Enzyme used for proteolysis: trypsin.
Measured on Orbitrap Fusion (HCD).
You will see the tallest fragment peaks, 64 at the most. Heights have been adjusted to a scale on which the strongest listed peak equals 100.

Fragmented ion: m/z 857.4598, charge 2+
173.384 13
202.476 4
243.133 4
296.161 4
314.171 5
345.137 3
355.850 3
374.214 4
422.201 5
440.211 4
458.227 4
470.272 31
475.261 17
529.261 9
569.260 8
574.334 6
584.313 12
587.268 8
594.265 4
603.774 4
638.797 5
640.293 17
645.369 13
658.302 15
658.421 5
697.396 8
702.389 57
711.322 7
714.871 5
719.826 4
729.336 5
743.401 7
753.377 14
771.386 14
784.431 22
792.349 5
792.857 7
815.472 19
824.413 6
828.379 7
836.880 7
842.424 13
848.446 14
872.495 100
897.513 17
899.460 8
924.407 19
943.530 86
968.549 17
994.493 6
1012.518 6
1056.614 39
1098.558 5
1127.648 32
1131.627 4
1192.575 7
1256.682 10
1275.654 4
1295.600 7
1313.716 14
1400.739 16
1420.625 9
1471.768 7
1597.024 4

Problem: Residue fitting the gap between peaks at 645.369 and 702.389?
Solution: The gap is 57.020, which matches glycine (G), residue mass 57.021.

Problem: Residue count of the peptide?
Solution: The peptide is 18 residues long.

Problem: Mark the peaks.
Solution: 872.50 -> y9, 943.53 -> y10, 702.39 -> y7, 1056.61 -> y11, 1127.65 -> y12, 784.43 -> y17-NH3^2, 815.47 -> y8, 640.29 -> b7-H2O, 475.26 -> y4, 1400.74 -> y15, 658.30 -> b7, 771.39 -> b8, 848.45 -> p-H2O^2, 1313.72 -> y14, 753.38 -> b8-H2O, 842.42 -> b9, 645.37 -> y6, 1256.68 -> y13, 569.26 -> b6-H2O, 587.27 -> b6, 1471.77 -> y16, 1012.52 -> b11, 824.41 -> b9-H2O, 574.33 -> y5, 314.17 -> b3, 458.23 -> b5, 374.21 -> y3, 440.21 -> b5-H2O, 296.16 -> b3-H2O, 243.13 -> b2

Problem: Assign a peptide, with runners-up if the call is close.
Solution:
1. ELASGEALAGLGAVTQAR	very strong, 99%

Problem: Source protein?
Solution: Cytochrome c-type biogenesis protein (ccmH, A0A0D8FSW8), residues 252 to 269.

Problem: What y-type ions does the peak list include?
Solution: y3, y4, y5, y6, y7, y8, y9, y10, y11, y12, y13, y14, y15 and y16.

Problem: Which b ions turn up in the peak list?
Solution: b2, b3, b5, b6, b7, b8, b9 and b11.